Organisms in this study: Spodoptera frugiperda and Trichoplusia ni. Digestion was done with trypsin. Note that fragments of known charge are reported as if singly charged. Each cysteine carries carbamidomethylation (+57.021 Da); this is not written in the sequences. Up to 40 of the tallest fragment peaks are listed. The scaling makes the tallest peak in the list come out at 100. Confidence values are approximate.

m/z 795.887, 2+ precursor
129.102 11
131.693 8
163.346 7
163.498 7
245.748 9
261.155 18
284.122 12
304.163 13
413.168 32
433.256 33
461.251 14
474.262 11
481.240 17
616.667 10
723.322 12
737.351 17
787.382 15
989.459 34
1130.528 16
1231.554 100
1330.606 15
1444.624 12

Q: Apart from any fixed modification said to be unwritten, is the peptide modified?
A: Yes. The peptide carries the following: cyclisation to pyroglutamate on the N-terminus.

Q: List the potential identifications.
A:
  [Gln->pyro-Glu]-QVLHFEHDQNVNK, secure, 99%

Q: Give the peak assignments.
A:
261.155: y2 +NK
474.262: y4 +NV
1130.528: y9
461.251: b4
737.351: b6 +FE
989.459: b8 +HD
1231.554: b10 +QN
1330.606: b11 +V
129.102: y1-H2O
433.256: a4
787.382: precursor-NH3++

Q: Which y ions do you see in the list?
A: y2, y4 and y9.

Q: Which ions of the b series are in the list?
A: b4, b6, b8, b10 and b11.

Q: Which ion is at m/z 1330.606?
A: The peak at m/z 1330.606 is b11: the first 11 residues (QVLHFEHDQNV), charge 1+.